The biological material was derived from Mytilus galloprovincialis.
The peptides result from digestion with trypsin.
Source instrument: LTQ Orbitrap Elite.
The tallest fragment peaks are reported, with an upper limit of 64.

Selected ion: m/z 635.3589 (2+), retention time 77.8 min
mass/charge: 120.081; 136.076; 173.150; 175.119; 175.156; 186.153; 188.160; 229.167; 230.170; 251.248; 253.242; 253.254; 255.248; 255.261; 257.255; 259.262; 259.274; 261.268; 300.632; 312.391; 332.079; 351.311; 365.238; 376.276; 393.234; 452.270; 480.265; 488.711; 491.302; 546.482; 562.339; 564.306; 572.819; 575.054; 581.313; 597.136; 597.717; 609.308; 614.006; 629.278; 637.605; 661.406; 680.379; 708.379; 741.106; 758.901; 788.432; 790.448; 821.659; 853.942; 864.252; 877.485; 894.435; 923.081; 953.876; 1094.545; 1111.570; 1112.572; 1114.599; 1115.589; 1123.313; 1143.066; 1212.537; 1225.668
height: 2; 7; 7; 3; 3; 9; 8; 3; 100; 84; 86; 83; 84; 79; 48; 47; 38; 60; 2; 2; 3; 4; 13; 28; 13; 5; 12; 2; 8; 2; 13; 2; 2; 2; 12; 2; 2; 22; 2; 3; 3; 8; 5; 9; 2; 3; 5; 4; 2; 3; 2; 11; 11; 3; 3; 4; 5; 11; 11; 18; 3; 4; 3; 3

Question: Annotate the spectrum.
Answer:
mz,ion
376.276,y1
491.302,y2
562.339,y3
661.406,y4
790.448,y5
877.485,y6
393.234,b1
480.265,b2
609.308,b3
708.379,b4
894.435,b6
365.238,a1
452.270,a2
581.313,a3
680.379,a4
136.076,imm. Y
230.170,cleaved tag

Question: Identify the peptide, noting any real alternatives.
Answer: [TMT6plex]-YSEVADK[TMT6plex], 0.99